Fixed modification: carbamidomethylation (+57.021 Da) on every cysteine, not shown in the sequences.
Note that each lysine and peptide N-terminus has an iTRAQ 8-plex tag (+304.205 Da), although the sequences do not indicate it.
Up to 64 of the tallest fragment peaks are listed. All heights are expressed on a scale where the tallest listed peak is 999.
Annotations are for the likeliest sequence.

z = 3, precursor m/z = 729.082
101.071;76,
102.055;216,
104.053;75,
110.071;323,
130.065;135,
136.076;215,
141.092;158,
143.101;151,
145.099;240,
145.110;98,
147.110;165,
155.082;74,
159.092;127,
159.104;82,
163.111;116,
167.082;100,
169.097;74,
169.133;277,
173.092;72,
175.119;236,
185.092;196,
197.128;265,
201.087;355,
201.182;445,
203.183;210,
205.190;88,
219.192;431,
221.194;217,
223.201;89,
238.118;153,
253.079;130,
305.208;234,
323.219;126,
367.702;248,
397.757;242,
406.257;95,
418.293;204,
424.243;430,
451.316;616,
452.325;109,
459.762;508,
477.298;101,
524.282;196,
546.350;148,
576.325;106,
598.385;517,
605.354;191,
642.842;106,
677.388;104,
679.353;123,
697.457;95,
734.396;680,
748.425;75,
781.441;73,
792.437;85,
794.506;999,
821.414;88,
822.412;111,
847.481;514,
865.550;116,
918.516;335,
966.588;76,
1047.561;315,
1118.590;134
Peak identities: immonium Q = 101.07, immonium E = 102.06, y4++ = 397.76, b1 = 406.26, y1 = 451.32, b2 = 477.30, y2 = 598.39, b3 = 605.35, y3 = 697.46, b4 = 734.40, y4 = 794.51, b5 = 847.48, y5 = 865.55, b6 = 918.52, y6 = 966.59, b7 = 1047.56, b8 = 1118.59
Assignment: TAQEIAEATTAPVFK [0.99]
Modified residues: only the fixed ones; Molecular formula: C84[13C]14H161N23[15N]2O30; Theoretical neutral mass: 2184.2252 Da; Share of listed intensity explained: 39%; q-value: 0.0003; Precursor neutral mass: 2184.224 Da; Stretches of unproven order: none

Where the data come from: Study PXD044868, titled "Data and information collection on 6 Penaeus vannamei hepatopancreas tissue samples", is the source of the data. The sample derives from Penaeus vannamei. The sample: material: hepatopancreas; treatment: white spot syndrome virus infection; time: 12 h post infection. Cleaved with trypsin. Which instrument? Q Exactive HF.